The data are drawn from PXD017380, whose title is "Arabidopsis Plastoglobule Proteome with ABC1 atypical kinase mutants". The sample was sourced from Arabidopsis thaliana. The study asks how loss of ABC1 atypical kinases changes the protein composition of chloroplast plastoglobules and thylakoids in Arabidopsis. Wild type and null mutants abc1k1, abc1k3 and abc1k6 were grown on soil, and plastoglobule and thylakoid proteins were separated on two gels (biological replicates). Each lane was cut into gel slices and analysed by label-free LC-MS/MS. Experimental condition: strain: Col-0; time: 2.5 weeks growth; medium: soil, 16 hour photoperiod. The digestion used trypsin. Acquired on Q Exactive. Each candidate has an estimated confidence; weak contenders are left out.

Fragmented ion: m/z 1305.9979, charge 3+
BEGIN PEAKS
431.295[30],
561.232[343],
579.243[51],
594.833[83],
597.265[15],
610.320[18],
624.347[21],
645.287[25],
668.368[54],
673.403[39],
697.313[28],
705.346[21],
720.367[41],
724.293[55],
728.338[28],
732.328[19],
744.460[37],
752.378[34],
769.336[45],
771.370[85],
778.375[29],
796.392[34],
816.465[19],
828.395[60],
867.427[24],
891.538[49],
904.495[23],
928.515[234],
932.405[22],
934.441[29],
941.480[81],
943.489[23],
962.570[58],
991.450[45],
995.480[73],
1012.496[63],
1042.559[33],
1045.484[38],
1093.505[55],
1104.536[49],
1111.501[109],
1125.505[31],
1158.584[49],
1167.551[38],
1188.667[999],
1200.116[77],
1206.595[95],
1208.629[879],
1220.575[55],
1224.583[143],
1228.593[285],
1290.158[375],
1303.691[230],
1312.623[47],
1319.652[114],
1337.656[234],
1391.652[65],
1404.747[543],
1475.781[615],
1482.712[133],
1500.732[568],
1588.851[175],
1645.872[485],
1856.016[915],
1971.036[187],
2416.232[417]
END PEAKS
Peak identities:
431.295,y3
561.232,internal PGGSFD
594.833,y10 2+
610.320,b7
645.287,internal PEAFAE
744.460,y6
778.375,b9-H2O
796.392,b9
867.427,b10
891.538,y7
928.515,y17 2+
962.570,y8
1111.501,b12
1188.667,y10
1200.116,y23-NH3 2+
1208.629,y23 2+
1224.583,b13
1290.158,y24 2+
1303.691,y11
1319.652,b14-H2O
1337.656,b14
1404.747,y12
1475.781,y13
1482.712,b15-H2O
1500.732,b15
1588.851,y14
1645.872,y15
1856.016,y17
1971.036,y18
2416.232,y23
Best candidate: VAGDGPLGEAEDLLYPGGSFDPLGLATDPEAFAELK(cam)VK
Conf.: 65%
Could also be: VAGDGPLGEAEDLLYPGGSFDPLGLATDPEAFAELKVK(cam) (5%)
The doubt is over which residue is modified.